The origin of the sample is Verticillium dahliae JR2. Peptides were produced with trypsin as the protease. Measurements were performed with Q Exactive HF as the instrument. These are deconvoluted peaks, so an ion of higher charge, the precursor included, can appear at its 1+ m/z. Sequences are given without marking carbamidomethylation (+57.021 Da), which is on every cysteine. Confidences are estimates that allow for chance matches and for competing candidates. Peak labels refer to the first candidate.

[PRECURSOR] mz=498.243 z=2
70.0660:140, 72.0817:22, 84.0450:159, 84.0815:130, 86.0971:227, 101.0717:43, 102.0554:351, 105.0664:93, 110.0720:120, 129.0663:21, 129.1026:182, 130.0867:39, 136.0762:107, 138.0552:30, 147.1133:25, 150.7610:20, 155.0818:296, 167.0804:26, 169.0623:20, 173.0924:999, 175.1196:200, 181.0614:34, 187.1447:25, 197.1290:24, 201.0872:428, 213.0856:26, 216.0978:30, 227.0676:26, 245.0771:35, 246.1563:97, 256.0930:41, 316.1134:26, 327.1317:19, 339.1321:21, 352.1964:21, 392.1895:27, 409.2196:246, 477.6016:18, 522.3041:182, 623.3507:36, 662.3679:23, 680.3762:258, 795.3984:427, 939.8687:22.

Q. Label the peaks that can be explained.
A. 175.1196 [y1 +R]; 246.1563 [y2 +A]; 409.2196 [y3 +Y]; 522.3041 [y4 +I]; 623.3507 [y5 +T]; 680.3762 [y6 +G]; 795.3984 [y7 +D]; 201.0872 [b2 +AE]; 316.1134 [b3 +D]; 392.1895 [y3-NH3]; 662.3679 [y6-H2O]; 173.0924 [a2]; 227.0676 [internal ED-H2O]; 245.0771 [internal ED]; 84.0450 [Imm-E-H2O]; 86.0971 [Imm-L/I]; 102.0554 [Imm-E]; 136.0762 [Imm-Y]

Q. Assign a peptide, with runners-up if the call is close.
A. AEDGTIYAR (prob. 0.99)

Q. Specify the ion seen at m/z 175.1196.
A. The ion at m/z 175.1196 is y1, corresponding to the last residue (R), charge 1+.

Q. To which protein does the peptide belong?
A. Profilin (BJF96_g202, A0A444S5Q3), residues 78 to 86.

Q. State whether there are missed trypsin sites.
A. Zero.

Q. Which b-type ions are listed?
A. b2 and b3.